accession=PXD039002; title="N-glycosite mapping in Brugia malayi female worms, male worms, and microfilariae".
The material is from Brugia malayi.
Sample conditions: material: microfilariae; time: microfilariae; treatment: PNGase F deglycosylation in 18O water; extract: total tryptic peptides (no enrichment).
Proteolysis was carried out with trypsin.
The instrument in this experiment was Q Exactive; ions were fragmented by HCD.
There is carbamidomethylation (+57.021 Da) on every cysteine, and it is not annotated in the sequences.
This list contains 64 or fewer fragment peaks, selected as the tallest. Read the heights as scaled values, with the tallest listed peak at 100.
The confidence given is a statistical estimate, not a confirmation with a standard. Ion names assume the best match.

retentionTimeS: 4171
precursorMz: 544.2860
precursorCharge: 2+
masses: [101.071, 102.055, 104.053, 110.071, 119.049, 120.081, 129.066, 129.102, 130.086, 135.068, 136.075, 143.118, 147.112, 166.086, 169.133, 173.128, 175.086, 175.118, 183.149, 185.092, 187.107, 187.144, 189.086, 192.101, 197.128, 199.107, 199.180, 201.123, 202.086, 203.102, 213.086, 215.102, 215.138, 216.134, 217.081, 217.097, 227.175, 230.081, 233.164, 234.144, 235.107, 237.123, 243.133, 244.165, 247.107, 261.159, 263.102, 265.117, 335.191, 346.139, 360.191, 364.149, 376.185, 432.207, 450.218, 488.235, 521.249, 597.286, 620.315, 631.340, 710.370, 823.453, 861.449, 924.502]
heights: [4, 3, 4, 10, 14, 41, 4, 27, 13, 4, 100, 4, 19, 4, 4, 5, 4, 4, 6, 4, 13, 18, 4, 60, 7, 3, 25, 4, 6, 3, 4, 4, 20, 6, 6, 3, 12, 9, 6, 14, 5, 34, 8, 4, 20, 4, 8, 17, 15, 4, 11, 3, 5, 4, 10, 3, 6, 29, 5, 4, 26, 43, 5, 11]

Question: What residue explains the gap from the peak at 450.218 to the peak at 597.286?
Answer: They sit 147.068 apart, and that matches phenylalanine (F) (residue mass 147.068).

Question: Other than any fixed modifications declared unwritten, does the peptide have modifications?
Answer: No, there is none to report.

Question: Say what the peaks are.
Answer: {"147.112": "y1 +K", "234.144": "y2 +S", "335.191": "y3 +T", "450.218": "y4 +D", "597.286": "y5 +F", "710.370": "y6 +L", "823.453": "y7 +L", "924.502": "y8 +T", "265.117": "b2 +YT", "129.102": "y1-H2O", "130.086": "y1-NH3", "216.134": "y2-H2O", "432.207": "y4-H2O", "217.097": "y4-NH3++", "247.107": "b2-H2O", "360.191": "b3-H2O", "237.123": "a2", "187.144": "internal TL-CO", "189.086": "internal TS", "197.128": "internal TL-H2O", "199.180": "internal LL-CO", "215.138": "internal TL", "217.081": "internal DT", "227.175": "internal LL", "233.164": "internal LF-CO", "235.107": "internal FD-CO", "261.159": "internal LF", "263.102": "internal FD", "346.139": "internal FDT-H2O", "364.149": "internal FDT", "376.185": "internal LFD", "120.081": "immonium F", "136.075": "immonium Y"}

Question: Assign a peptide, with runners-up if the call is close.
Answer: YTLLFDTSK - almost certain, 99%

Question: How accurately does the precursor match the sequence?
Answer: Against the calculated m/z of 544.2871, the error is -2.1 ppm.

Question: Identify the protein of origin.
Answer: PAZ domain containing protein (Bm4557, A0A7I4KHG5), residues 838 to 846.

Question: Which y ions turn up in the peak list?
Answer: y1, y2, y3, y4, y5, y6, y7 and y8.

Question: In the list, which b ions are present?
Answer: b2.